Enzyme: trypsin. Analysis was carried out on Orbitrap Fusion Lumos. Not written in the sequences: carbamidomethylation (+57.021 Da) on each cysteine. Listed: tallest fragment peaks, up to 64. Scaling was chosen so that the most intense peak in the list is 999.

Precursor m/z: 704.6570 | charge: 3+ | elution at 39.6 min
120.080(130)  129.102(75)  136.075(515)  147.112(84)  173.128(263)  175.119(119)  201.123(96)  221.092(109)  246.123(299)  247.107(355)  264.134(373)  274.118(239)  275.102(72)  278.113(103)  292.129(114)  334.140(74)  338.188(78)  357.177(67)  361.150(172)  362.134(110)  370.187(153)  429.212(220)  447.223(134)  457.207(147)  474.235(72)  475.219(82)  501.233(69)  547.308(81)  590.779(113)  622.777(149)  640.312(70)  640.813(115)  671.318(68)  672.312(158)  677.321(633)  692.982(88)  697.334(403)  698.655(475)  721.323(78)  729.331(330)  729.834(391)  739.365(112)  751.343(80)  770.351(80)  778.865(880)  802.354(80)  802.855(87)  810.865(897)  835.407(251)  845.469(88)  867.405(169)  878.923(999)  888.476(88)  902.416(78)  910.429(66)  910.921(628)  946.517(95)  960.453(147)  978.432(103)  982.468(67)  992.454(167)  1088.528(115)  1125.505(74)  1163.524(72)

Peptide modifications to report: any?
Yes. Modification entry: oxidation on M12.

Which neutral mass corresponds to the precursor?
M = (m/z − 1.00728) × 3 = 2110.949 Da.

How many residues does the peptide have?
Length: 16 residues.

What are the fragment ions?
ion	m/z
y1	175.119
y5	739.365
y5^2	370.187
y7^2	501.233
y9^2	622.777
y10^2	672.312
y11^2	729.331
y12^2	810.865
y13^2	867.405
y14^2	910.921
y15^2	992.454
b2	292.129
b8	982.468
y5-CH4SO^2	338.188
y9-CH4SO^2	590.779
y10-CH4SO^2	640.312
y11-CH4SO^2	697.334
y12-CH4SO^2	778.865
y12-NH3^2	802.354
y13-CH4SO^2	835.407
y14-CH4SO^2	878.923
y14-NH3^2	902.416
y15-CH4SO^2	960.453
b2-H2O	274.118
b2-NH3	275.102
b3-H2O	361.150
b3-NH3	362.134
b4-H2O	474.235
b4-NH3	475.219
b6-H2O	751.343
a2	264.134
p-H2O^3	698.655
int SI-CO	173.128
int SI	201.123
int YN	278.113
immonium F	120.080
immonium Y	136.075
y11^2 M+1	729.834
y12-NH3^2 M+1	802.855

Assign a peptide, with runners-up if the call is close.
QYSIYNVNEFDM(+15.99)NRFR 99%